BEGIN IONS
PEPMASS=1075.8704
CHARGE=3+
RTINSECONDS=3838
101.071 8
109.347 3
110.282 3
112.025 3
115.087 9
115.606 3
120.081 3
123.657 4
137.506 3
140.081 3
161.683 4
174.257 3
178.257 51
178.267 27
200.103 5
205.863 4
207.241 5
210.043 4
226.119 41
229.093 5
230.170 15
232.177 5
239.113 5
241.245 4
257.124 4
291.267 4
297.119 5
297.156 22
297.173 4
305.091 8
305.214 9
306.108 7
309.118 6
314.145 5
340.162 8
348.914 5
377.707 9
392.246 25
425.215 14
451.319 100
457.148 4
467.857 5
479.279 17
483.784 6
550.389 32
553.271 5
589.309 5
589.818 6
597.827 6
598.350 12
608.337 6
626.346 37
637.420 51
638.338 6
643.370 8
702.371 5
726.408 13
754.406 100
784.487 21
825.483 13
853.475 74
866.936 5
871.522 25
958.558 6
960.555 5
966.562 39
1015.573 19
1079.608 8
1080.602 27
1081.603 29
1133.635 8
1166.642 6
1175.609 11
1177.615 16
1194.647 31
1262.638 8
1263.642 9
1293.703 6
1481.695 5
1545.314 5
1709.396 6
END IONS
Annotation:
- 451.319: y1+
- 550.389: y2+
- 637.420: y3+
- 784.487: y4+
- 871.522: y5+
- 958.558: y6+
- 1015.573: y7+
- 1175.609: y8+
- 1262.638: y9+
- 392.246: b1+
- 479.279: b2+
- 626.346: b3+
- 754.406: b4+
- 853.475: b5+
- 966.562: b6+
- 1080.602: b7+
- 1194.647: b8+
- 608.337: b3-H2O+
- 1177.615: b8-NH3+
- 598.350: a3+
- 726.408: a4+
- 825.483: a5+
- 1166.642: a8+
- 200.103: int QA
- 226.119: int PQ
- 229.093: int NN
- 257.124: int QQ
- 297.156: int PQA
- 305.091: int GC[Carbamidomethyl]S
- 314.145: int QQG
- 340.162: int NPQ
- 425.215: int PQAQ
- 553.271: int PQAQQ
- 101.071: immonium Q
- 120.081: immonium F
- 305.214: intact tag
- 1081.603: b7+ M+1
- 1263.642: y9+ M+1
Matches:
  [TMTpro]-SSFQVLNNPQAQQGC[Carbamidomethyl]SC[Carbamidomethyl]GSSFSVK[TMTpro] (99%)
Modifications: a TMTpro tag on the N-terminus, carbamidomethylation on C15, carbamidomethylation on C17 and a TMTpro tag on K24
Calculated monoisotopic mass: 3224.5840 Da
Precursor error: +1.7 ppm
Protein's organism: Mus musculus
Measured neutral mass: 3224.589 Da
Residues the ladder does not order: P9-C15

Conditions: The sample comes from Mus musculus. The sample: material: heart. Peptides were generated by digestion with trypsin. Spectra were acquired by HCD fragmentation; the instrument was Orbitrap Fusion Lumos.